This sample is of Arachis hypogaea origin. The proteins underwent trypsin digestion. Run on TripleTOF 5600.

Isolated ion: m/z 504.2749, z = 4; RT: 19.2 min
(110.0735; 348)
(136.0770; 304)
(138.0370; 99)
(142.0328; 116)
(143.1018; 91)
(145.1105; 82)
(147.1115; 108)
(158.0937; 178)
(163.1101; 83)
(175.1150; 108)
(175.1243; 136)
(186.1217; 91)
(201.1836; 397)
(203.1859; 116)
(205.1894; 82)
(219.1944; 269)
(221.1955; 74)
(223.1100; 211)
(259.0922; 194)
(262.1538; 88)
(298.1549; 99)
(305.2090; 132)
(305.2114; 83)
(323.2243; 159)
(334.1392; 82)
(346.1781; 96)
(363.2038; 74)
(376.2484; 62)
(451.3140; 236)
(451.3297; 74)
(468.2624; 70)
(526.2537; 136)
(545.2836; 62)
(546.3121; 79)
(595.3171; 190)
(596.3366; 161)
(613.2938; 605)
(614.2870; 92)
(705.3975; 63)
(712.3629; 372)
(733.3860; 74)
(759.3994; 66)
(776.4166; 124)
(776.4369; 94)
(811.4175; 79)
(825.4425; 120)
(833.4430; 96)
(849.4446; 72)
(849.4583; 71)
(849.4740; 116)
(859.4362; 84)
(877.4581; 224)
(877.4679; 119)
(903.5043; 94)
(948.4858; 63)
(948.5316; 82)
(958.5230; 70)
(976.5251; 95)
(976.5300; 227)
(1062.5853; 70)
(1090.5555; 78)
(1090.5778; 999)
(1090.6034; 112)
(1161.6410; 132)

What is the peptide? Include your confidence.
(itraq8)-REGETVNVLVSYTSR
Probability correct: 0.99
Other possibilities: nothing close

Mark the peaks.
  136.0770 imm. Y
  158.0937 y1-NH3
  262.1538 y2
  305.2114 cleaved tag
  346.1781 y3-NH3
  363.2038 y3
  526.2537 y4
  595.3171 b8++
  613.2938 y5
  712.3629 y6
  759.3994 b4-NH3
  776.4166 b4
  825.4425 y7
  849.4740 a5
  877.4679 b5
  958.5230 b6-H2O
  976.5300 b6
  1062.5853 a7
  1090.5778 b7